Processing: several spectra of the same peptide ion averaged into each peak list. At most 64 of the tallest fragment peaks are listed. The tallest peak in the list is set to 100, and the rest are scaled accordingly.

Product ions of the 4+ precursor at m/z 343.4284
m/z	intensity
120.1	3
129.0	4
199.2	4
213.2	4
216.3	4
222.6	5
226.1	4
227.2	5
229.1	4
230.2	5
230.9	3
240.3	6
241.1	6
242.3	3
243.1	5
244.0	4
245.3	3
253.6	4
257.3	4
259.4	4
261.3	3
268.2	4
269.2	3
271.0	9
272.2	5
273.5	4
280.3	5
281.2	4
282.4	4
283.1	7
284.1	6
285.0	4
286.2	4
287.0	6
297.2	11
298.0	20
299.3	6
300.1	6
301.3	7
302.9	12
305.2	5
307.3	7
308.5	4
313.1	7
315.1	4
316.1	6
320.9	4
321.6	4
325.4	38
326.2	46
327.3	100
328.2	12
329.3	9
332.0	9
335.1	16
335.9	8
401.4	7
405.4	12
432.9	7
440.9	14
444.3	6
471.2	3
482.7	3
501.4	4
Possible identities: {"APAM[Oxidation]AHGSAAVMLK": "leaning, 75%", "APAMAHGSAAVM[Oxidation]LK": "doubtful, 15%"}
Fragment ions (top candidate): [(298.0, "b6++")]

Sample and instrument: Species: Gallus gallus. Fragmented using CID. Expect fragment mass errors of up to 0.5 m/z.